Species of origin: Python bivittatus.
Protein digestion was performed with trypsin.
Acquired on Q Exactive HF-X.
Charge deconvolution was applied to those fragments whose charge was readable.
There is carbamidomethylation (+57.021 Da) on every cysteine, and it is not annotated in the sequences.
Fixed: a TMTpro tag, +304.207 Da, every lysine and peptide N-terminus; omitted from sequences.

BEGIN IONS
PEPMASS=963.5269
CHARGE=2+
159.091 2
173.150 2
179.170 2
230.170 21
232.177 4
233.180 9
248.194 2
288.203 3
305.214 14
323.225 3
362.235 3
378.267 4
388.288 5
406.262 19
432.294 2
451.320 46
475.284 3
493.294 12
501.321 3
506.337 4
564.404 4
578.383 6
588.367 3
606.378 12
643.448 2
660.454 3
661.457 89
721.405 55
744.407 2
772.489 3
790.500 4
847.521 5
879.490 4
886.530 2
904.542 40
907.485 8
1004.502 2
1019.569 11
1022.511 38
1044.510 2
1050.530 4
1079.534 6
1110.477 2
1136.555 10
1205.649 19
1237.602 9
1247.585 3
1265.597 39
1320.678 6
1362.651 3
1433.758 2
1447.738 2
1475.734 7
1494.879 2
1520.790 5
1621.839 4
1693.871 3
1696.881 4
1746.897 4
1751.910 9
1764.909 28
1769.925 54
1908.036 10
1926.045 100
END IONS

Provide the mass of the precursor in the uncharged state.
1925.039 Da, from (m/z − 1.00728) × 2.

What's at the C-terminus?
Lysine, K.

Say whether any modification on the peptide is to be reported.
No, there is none to report.

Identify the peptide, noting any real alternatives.
TSLDWDGGEPLK
Assignment confidence: 99%

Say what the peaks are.
m/z 451.320: y1+
m/z 564.404: y2+
m/z 661.457: y3+
m/z 790.500: y4+
m/z 847.521: y5+
m/z 904.542: y6+
m/z 1019.569: y7+
m/z 1205.649: y8+
m/z 1320.678: y9+
m/z 1433.758: y10+
m/z 1520.790: y11+
m/z 406.262: b1+
m/z 493.294: b2+
m/z 606.378: b3+
m/z 721.405: b4+
m/z 907.485: b5+
m/z 1022.511: b6+
m/z 1079.534: b7+
m/z 1136.555: b8+
m/z 1265.597: b9+
m/z 1362.651: b10+
m/z 1475.734: b11+
m/z 643.448: y3-H2O+
m/z 772.489: y4-H2O+
m/z 886.530: y6-H2O+
m/z 475.284: b2-H2O+
m/z 588.367: b3-H2O+
m/z 1004.502: b6-H2O+
m/z 1247.585: b9-H2O+
m/z 378.267: a1+
m/z 578.383: a3+
m/z 879.490: a5+
m/z 1237.602: a9+
m/z 1447.738: a11+
m/z 1926.045: p+
m/z 159.091: imm. W
m/z 305.214: tag ion